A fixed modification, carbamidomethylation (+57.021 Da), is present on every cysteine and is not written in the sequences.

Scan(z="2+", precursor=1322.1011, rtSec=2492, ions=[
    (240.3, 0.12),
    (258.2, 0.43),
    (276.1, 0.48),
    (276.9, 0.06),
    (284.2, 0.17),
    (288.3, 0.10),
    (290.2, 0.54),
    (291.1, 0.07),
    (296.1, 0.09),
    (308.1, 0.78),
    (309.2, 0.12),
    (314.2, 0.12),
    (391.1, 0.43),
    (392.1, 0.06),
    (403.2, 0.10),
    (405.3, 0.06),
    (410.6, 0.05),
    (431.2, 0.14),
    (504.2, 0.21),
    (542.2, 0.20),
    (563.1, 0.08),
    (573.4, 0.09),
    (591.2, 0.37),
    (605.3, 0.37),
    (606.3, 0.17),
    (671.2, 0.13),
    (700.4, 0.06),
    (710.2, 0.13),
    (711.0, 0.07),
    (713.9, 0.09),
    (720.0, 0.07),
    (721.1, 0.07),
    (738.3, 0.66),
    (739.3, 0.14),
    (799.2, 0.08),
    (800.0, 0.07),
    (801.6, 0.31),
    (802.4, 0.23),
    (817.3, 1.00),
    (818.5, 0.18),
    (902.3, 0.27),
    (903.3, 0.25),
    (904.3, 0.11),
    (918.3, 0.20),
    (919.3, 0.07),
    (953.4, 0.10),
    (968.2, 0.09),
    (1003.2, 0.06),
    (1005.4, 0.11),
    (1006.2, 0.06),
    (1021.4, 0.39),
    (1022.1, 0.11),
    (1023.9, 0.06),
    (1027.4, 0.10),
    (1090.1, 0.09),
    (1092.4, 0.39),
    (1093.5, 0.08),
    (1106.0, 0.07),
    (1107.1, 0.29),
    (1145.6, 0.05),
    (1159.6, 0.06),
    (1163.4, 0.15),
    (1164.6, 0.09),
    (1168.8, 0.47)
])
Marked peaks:
276.1 → y2 +EK
391.1 → y3 +D
504.2 → y4 +I
605.3 → y5 +T
817.3 → y7 +PD
918.3 → y8 +T
1005.4 → y9 +S
1163.4 → y11 +AS
1027.4 → y19²⁺
1168.8 → y22²⁺ +PGE
308.1 → b3 +HGL
405.3 → b4 +P
591.2 → b6 +GE
738.3 → b7 +F
1021.4 → b10 +PAD
1145.6 → y11-H2O
1159.6 → y22-H2O²⁺
290.2 → b3-H2O
710.2 → a7
953.4 → y18²⁺ or b19-H2O²⁺
1092.4 → y10 or b11
392.1 → y3 M+1
606.3 → y5 M+1
739.3 → b7 M+1
919.3 → y8 M+1
1006.2 → y9 M+1
1164.6 → y11 M+1
Candidate: HGLPGEFPADAMEQASSTPDTIDEK
Confidence: very high, 99%
Modified residues: none; Elemental formula: C112H171N29O43S; Error: +2.7 ppm; Bond coverage: 13 of 24; Protein match: Ribonuclease R (rnr, O32231); Taxon: Bacillus subtilis; Stretches of unproven order: H1-L3, G5-E6, P8-D10, A11-Q14, A15-S16, P19-D20, E24-K25

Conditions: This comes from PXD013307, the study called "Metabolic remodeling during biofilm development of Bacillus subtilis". Sample: Bacillus subtilis subsp. subtilis NCIB 3610 = ATCC 6051 = DSM 10. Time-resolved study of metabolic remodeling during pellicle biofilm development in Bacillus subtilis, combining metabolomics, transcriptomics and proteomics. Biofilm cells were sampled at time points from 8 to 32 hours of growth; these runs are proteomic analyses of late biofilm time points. Conditions of this sample: strain: NCIB 3610; material: pellicle biofilm cells; time: 32 h. Digestion was done with trypsin. Ion dissociation was performed by HCD. Fragment masses are of low resolution, good to about 0.5 m/z.